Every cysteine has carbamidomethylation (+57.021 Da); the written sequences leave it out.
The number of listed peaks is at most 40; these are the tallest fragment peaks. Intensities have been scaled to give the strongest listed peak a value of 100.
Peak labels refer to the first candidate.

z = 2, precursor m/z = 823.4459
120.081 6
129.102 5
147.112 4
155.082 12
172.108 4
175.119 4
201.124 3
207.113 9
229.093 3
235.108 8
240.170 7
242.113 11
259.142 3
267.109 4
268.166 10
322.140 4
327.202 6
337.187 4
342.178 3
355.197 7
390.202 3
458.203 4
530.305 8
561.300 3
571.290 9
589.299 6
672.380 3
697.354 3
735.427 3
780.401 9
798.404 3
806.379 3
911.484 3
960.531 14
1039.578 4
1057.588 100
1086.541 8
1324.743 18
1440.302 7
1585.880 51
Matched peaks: 120.081 [immonium F], 129.102 [y1-H2O], 147.112 [y1], 155.082 [PG internal], 201.124 [SL internal], 207.113 [a2], 235.108 [b2], 242.113 [SPG internal], 268.166 [PGL internal], 322.140 [b3], 355.197 [SPGL internal], 458.203 [b5-H2O], 561.300 [a6], 571.290 [b6-H2O], 589.299 [b6], 735.427 [y7], 960.531 [y9], 1039.578 [y10-H2O], 1057.588 [y10], 1324.743 [y13]
Possible peptides: {"SFSPGLPPQSSSLTLK": 0.90}
Formula: C74H120N18O24; Monoisotopic mass: 1644.8723 Da; Error: +3.0 ppm; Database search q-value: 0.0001; Precursor neutral mass: 1644.877 Da

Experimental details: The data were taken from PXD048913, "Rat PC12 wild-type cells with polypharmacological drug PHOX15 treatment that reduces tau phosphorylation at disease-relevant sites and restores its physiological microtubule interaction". Sample from Rattus norvegicus. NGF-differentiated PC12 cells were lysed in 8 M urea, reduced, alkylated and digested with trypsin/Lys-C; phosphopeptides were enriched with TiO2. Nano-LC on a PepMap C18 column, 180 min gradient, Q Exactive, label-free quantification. Proteins were subjected to digestion with trypsin. The instrument in this experiment was Q Exactive.